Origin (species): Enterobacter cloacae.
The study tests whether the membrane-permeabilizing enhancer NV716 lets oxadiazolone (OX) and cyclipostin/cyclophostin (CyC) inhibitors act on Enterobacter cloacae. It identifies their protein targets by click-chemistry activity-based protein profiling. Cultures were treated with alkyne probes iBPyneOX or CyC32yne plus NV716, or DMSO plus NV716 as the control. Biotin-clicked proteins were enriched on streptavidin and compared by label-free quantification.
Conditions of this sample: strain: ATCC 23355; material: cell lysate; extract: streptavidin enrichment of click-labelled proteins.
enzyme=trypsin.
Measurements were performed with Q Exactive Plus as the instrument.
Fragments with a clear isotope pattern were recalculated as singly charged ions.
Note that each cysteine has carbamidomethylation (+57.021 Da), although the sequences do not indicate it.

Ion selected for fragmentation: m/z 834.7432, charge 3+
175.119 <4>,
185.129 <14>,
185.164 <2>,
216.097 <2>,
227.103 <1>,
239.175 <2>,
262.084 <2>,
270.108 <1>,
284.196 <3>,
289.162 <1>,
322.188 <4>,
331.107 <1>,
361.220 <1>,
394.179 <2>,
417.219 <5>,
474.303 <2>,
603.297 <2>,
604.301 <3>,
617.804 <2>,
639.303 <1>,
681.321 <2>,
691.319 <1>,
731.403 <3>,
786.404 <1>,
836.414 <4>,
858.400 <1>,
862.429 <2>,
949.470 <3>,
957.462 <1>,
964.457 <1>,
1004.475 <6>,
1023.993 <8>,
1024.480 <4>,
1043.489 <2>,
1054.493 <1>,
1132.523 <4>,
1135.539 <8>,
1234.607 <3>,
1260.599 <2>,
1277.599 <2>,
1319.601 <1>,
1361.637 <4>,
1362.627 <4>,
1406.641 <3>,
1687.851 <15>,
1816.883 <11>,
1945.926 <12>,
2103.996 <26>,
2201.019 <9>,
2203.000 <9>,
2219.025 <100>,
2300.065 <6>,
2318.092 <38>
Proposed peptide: ALVN[+0.9840]GTEEGRIPEGESMQELSVR
Estimated confidence: 90%
Close rivals: -
Modified residues: deamidation on N4
Formula: C103H172N30O40S
Calculated monoisotopic mass: 2501.2068 Da
Bond coverage: 14 of 22
From protein: Probable phosphoglycerate mutase GpmB (gpmB, A0A7H8U952)
Protein positions: 106-128
Organism: Enterobacter cloacae
Neutral mass: 2501.208 Da
Stretches of unproven order: A1-L2, G9-I11, P12-E13, G14-E15, S16-M17, Q18-E19, S21-V22
Ion assignments:
ion	m/z
y1+	175.119
y3+	361.220
y4+	474.303
y6+	731.403
y8+	949.470
y10+	1135.539
y12+	1361.637
y12++	681.321
y15+	1687.851
y16+	1816.883
y17+	1945.926
y18++	1023.993
y19+	2103.996
y20+	2219.025
y21+	2318.092
b2+	185.129
b3+	284.196
y17-H2O++	964.457
y19-H2O++	1043.489
y20-H2O+	2201.019
y21-H2O+	2300.065
int(PE)	227.103